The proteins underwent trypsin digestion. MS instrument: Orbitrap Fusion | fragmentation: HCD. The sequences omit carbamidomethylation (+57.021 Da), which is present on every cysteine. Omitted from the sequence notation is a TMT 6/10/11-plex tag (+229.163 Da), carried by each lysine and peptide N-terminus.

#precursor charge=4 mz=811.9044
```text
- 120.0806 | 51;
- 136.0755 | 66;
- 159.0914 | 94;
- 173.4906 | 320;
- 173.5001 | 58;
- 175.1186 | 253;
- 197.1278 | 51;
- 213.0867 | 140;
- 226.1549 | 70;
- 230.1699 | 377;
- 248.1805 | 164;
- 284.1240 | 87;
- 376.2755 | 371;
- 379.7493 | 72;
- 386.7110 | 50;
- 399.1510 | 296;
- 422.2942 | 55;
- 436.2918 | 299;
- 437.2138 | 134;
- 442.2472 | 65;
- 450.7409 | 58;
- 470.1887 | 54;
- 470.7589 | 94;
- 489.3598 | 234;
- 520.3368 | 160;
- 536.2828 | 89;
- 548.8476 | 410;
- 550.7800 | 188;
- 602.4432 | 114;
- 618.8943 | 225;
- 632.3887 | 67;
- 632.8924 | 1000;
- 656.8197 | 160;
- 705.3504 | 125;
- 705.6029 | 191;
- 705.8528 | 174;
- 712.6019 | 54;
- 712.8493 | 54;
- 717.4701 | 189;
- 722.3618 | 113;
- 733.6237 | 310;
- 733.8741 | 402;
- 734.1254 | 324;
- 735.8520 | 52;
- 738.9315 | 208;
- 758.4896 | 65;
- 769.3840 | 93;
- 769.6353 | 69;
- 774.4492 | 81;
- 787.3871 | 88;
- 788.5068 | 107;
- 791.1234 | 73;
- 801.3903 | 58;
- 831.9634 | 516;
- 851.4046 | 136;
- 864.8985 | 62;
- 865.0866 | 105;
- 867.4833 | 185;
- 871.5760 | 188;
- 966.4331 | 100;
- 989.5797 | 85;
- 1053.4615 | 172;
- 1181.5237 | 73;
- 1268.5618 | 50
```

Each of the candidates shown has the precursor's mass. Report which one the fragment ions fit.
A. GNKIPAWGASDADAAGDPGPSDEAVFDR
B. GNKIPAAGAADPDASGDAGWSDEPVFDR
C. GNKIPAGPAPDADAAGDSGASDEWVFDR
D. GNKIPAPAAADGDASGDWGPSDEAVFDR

Result: C, GNKIPAGPAPDADAAGDSGASDEWVFDR.

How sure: 0.99
Fragment matches: b9^2+ 632.8924; b13^2+ 831.9634; b7^2+ 548.8476; cleaved tag 230.1699; b4^2+ 436.2918; int. PDAD 399.1510; y1 175.1186; b11^2+ 738.9315; b4 871.5760; b14^2+ 867.4833; y8 1053.4615; b6^2+ 520.3368; int. PD 213.0867; y6 851.4046; y3 437.2138; y5 722.3618; y7 966.4331; W immonium 159.0914; y4 536.2828; int. APD 284.1240; b12^2+ 774.4492; y10 1181.5237; b3^2+ 379.7493; b3 758.4896; int. PDADA 470.1887; F immonium 120.0806; y11 1268.5618